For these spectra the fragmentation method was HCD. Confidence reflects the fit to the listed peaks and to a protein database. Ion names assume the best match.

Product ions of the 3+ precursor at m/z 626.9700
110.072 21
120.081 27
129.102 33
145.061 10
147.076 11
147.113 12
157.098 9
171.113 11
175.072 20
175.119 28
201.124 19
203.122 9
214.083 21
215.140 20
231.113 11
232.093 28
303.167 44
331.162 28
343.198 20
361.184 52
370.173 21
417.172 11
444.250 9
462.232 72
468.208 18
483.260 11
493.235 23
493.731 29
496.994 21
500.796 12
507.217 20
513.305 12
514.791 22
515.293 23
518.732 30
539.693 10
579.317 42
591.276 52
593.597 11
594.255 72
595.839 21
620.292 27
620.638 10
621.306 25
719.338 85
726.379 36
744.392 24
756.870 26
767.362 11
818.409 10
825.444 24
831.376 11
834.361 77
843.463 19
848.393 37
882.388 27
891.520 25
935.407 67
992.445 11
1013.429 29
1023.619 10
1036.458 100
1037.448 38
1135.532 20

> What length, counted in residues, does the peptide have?
Its length is 19 residues.

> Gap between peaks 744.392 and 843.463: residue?
Observed 99.071, residue mass 99.068, matched to valine (V).

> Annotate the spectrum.
internal-GV-28 at 129.102 | internal-SG at 145.061 | a2 at 147.076 | internal-GV at 157.098 | internal-GL at 171.113 | b2 at 175.072 | y1 at 175.119 | internal-VT at 201.124 | b3-18 at 214.083 | internal-LT at 215.140 | b3 at 232.093 | a4 at 303.167 | b4 at 331.162 | internal-GLTA at 343.198 | y3 at 361.184 | b5-18 at 370.173 | y4 at 462.232 | y8^2+ at 468.208 | b6-18 at 483.260 | y9^2+ at 518.732 | y5 at 591.276 | parent-17^3+ at 621.306 | y6 at 719.338 | b9-18 at 726.379 | b9 at 744.392 | b10-18 at 825.444 | y7 at 834.361 | b10 at 843.463 | y8 at 935.407 | y9 at 1036.458 | y10 at 1135.532

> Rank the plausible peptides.
1) SSGVGLTAAVTTDQETGER, probability 90%

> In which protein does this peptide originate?
DNA replication licensing factor MCM3 (MCM3, P25205), residues 373 to 391.

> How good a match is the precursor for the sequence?
Computed m/z 626.9728, giving -4.5 ppm error.

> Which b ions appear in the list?
b2, b3, b4, b9 and b10.